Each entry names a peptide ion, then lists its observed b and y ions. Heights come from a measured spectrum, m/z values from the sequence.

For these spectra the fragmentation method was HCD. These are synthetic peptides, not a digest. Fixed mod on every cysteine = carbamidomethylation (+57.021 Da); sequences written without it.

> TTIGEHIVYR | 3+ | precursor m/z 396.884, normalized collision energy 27
[203.103, 200] b2
[338.182, 140] y2
[344.200, 410] y5^2+
[408.722, 60] y6^2+
[437.233, 1000] y7^2+
[493.775, 910] y8^2+
[544.298, 240] y9^2+
[550.335, 380] y4
[687.394, 180] y5
[816.436, 60] y6
[873.458, 330] y7

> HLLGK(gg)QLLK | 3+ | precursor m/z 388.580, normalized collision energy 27
[147.113, 970] y1
[251.150, 1000] b2
[260.197, 710] y2
[332.200, 90] b5^2+
[364.234, 650] b3
[372.242, 70] y5^2+
[373.281, 500] y3
[396.230, 60] b6^2+
[421.256, 200] b4
[452.772, 110] b7^2+
[457.295, 30] y7^2+
[501.340, 430] y4
[509.314, 30] b8^2+
[663.394, 30] b5
[743.477, 90] y5
[791.452, 100] b6
[904.536, 70] b7

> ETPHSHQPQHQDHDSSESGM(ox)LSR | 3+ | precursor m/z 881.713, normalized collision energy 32
[175.119, 245] y1
[231.098, 82] b2
[262.151, 102] y2
[375.235, 82] y3
[465.209, 184] b4
[552.241, 102] b5
[611.262, 388] y11^2+
[654.297, 102] b11^2+
[666.324, 224] y6
[668.775, 82] y12^2+
[689.300, 184] b6
[711.811, 82] b12^2+
[780.340, 82] b13^2+
[795.367, 82] y7
[801.334, 286] y14^2+
[817.359, 326] b7
[837.854, 184] b14^2+
[865.363, 82] y15^2+
[913.890, 592] y16^2+
[914.411, 1000] b8
[969.431, 796] y9
[1042.470, 82] b9
[1046.448, 184] y18^2+
[1084.458, 265] y10
[1089.964, 184] y19^2+
[1207.020, 82] y21^2+
[1221.516, 224] y11
[1336.543, 163] y12

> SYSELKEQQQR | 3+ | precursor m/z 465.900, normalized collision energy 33
[175.119, 150] y1
[251.103, 190] b2
[303.178, 80] y2
[338.135, 20] b3
[408.720, 370] y6^2+
[431.236, 110] y3
[465.262, 580] y7^2+
[529.783, 80] y8^2+
[559.295, 310] y4
[573.299, 1000] y9^2+
[654.831, 30] y10^2+
[688.337, 770] y5
[816.432, 350] y6
[929.516, 150] y7

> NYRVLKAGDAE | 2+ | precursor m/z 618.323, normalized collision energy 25
[148.060, 100] y1
[219.098, 170] y2
[278.114, 40] b2
[334.124, 30] y3
[387.735, 30] b6^2+
[391.146, 90] y4
[423.253, 130] b7^2+
[434.215, 110] b3
[451.764, 160] b8^2+
[462.183, 170] y5
[479.769, 30] y9^2+
[509.277, 1000] b9^2+
[533.283, 90] b4
[544.796, 440] b10^2+
[561.301, 50] y10^2+
[590.278, 200] y6
[646.367, 490] b5
[703.362, 70] y7
[774.462, 350] b6
[802.430, 60] y8
[845.499, 180] b7
[902.521, 60] b8
[958.532, 30] y9
[1017.548, 60] b9

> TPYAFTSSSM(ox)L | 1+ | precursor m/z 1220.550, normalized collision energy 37
[199.108, 390] b2
[279.137, 220] y2
[362.171, 910] b3
[366.169, 50] y3
[433.208, 1000] b4
[580.277, 170] b5
[681.324, 40] b6

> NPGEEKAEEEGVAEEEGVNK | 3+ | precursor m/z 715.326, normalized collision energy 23
[147.113, 36] y1
[212.103, 107] b2
[261.156, 179] y2
[398.167, 36] b4
[417.246, 143] y4
[438.209, 179] y8^2+
[487.743, 71] y9^2+
[492.717, 36] b9^2+
[516.254, 71] y10^2+
[546.288, 143] y5
[557.238, 179] b10^2+
[580.775, 36] y11^2+
[585.749, 357] b11^2+
[635.283, 643] b12^2+
[670.802, 322] b13^2+
[675.331, 286] y6
[735.323, 179] b14^2+
[799.844, 107] b15^2+
[804.373, 500] y7
[855.384, 36] b8
[864.366, 71] b16^2+
[873.905, 71] y16^2+
[875.411, 1000] y8
[892.876, 71] b17^2+
[938.426, 71] y17^2+
[942.411, 107] b18^2+
[966.937, 214] y18^2+
[974.479, 71] y9
[984.427, 36] b9
[999.432, 36] b19^2+
[1031.500, 143] y10
[1113.469, 71] b10
[1170.491, 143] b11
[1269.559, 71] b12

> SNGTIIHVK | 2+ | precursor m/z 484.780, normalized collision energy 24
[147.113, 220] y1
[202.082, 770] b2
[246.181, 200] y2
[259.104, 170] b3
[305.208, 10] y5^2+
[355.732, 20] y6^2+
[360.151, 120] b4
[383.240, 350] y3
[384.242, 300] y7^2+
[441.264, 240] y8^2+
[473.235, 50] b5
[496.324, 520] y4
[586.320, 20] b6
[609.408, 530] y5
[710.456, 230] y6
[723.378, 60] b7
[767.477, 1000] y7
[822.447, 80] b8
[881.520, 20] y8

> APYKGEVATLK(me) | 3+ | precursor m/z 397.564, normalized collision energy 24
[161.128, 43] y1
[169.097, 65] b2
[274.213, 43] y2
[373.198, 43] b7^2+
[375.260, 217] y3
[430.266, 152] y8^2+
[446.297, 283] y4
[511.798, 565] y9^2+
[545.366, 65] y5
[560.324, 1000] y10^2+
[646.320, 87] b6
[731.430, 304] y7
[745.388, 65] b7
[859.525, 87] y8

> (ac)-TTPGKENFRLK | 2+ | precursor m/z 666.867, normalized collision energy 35
[147.113, 40] y1
[260.197, 40] y2
[403.730, 30] y6^2+
[416.298, 60] y3
[467.777, 110] y7^2+
[496.288, 180] y8^2+
[527.282, 20] b5
[537.272, 20] b9^2+
[544.814, 1000] y9^2+
[563.366, 90] y4
[595.338, 130] y10^2+
[656.325, 10] b6
[677.409, 270] y5
[806.452, 440] y6
[934.547, 130] y7
[991.568, 390] y8
[1088.621, 580] y9
[1189.669, 20] y10

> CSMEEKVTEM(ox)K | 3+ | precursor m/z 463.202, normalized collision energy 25
[147.113, 240] y1
[248.070, 280] b2
[262.623, 50] y4^2+
[294.148, 300] y2
[312.157, 90] y5^2+
[376.205, 120] y6^2+
[379.110, 110] b3
[423.191, 80] y3
[440.726, 310] y7^2+
[505.247, 430] y8^2+
[508.153, 210] b4
[524.238, 630] y4
[547.728, 40] b9^2+
[570.767, 1000] y9^2+
[614.283, 920] y10^2+
[623.307, 410] y5
[637.196, 140] b5
[751.402, 70] y6
[765.291, 60] b6
[880.444, 60] y7
[1009.487, 40] y8

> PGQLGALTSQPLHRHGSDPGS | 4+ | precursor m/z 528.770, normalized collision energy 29
[106.050, 260] y1
[260.124, 330] y3
[283.140, 440] b3
[396.224, 200] b4
[453.246, 200] b5
[524.283, 870] b6
[580.284, 290] y11^2+
[618.319, 340] b18^3+
[637.367, 150] b7
[669.677, 160] b20^3+
[687.829, 480] y13^2+
[738.353, 1000] y14^2+
[794.895, 220] y15^2+
[1159.560, 60] y11

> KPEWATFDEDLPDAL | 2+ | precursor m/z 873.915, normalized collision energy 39
[132.102, 292] y1
[203.139, 308] y2
[226.155, 292] b2
[318.166, 154] y3
[355.198, 231] b3
[415.219, 1000] y4
[528.303, 46] y5
[541.277, 246] b4
[612.314, 369] b5
[713.362, 277] b6
[860.430, 200] b7
[975.457, 308] b8
[1104.500, 92] b9
[1219.527, 769] b10
[1332.611, 169] b11

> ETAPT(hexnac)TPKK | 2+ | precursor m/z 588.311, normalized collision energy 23
[231.098, 310] b2
[302.135, 250] b3
[372.261, 200] y3
[437.748, 320] y6^2+
[473.266, 250] y7^2+
[523.790, 70] y8^2+
[777.435, 40] y5
[874.488, 1000] y6
[945.525, 500] y7